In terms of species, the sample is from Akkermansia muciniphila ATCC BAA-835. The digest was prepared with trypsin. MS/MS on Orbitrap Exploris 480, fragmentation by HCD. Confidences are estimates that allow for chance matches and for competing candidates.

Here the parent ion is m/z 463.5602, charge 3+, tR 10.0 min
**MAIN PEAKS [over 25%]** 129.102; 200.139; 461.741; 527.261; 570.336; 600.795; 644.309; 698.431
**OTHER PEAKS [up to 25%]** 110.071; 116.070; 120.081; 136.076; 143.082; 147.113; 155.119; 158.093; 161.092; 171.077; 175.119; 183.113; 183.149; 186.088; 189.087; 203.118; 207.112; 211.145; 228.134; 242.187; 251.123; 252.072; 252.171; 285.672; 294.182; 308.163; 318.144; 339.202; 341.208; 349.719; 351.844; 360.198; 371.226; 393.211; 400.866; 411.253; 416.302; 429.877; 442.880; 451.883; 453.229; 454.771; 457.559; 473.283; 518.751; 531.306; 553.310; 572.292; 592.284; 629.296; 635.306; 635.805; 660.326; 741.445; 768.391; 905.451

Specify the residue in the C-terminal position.
R (arginine).

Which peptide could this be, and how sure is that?
* TSFMHGRPHYR, probability 99%

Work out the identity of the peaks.
110.07 imm. H, 120.08 imm. F, 136.08 imm. Y, 158.09 y1-NH3+, 161.09 a2+, 171.08 b2-H2O+, 175.12 y1+, 189.09 b2+, 308.16 a3+, 318.14 b3-H2O+, 351.84 y8+++, 393.21 y6++, 400.87 y9+++, 429.88 y10+++, 453.23 y7-NH3++, 457.56 parent-H2O+++, 461.74 y7++, 518.75 y8-NH3++, 527.26 y8++, 572.29 y4+, 592.28 y9-NH3++, 600.80 y9++, 635.31 y10-H2O++, 644.31 y10++, 768.39 y6-NH3+, 905.45 y7-NH3+